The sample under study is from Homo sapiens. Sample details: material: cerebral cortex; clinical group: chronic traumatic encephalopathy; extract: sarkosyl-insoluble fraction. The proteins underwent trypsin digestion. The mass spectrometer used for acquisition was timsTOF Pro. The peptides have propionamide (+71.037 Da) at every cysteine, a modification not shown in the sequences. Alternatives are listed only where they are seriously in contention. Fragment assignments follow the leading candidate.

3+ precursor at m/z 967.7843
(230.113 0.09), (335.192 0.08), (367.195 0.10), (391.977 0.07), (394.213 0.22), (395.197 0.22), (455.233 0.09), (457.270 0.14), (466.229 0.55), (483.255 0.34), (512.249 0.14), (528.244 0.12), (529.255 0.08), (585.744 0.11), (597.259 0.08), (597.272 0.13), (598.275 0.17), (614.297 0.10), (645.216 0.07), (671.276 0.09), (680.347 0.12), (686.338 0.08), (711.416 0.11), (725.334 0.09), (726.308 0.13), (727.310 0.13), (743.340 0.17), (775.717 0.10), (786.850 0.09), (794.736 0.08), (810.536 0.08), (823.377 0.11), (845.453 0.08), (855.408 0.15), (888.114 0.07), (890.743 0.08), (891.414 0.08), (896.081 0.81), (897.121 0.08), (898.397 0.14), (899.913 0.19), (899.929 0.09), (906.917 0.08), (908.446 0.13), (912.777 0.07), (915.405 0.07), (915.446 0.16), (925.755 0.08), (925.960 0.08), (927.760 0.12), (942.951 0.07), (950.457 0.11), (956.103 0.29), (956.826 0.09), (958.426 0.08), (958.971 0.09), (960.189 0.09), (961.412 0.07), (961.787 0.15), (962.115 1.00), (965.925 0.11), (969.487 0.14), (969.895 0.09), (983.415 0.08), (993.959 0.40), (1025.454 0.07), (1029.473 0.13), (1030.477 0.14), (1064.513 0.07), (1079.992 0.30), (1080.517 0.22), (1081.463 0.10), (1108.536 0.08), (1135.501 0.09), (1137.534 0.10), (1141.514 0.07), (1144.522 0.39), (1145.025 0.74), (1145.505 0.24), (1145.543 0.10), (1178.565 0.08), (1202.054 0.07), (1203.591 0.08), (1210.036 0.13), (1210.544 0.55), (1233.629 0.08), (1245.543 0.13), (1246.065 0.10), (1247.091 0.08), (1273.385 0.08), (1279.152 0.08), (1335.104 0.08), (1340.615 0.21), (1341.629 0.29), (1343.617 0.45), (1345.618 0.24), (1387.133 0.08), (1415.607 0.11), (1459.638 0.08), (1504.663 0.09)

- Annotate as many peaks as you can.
  y3: 335.19
b4-H2O: 394.21
b4-NH3: 395.20
b5-NH3: 466.23
b5: 483.26
internal PVAME: 528.24
b6-NH3: 597.27
b6: 614.30
b7-H2O: 725.33
b7-NH3: 726.31
b7: 743.34
y8-NH3: 891.41
y27+++: 896.08
b9-NH3: 898.40
y18++: 899.91
y8: 908.45
precursor-H2O+++: 961.79
precursor-NH3+++: 962.12
y20++: 993.96
y21++: 1029.47
y22++: 1079.99
y23-H2O++: 1135.50
y23++: 1144.52
y23++ iso1: 1145.03
y24++: 1210.04
y25++: 1245.54
y27-NH3++: 1335.10
y27++: 1343.62
y28++: 1387.13
y13: 1415.61

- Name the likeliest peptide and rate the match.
  #1 QSPVAMETASTGVAGVSSAM[Oxidation]DHTFSTTSK | secure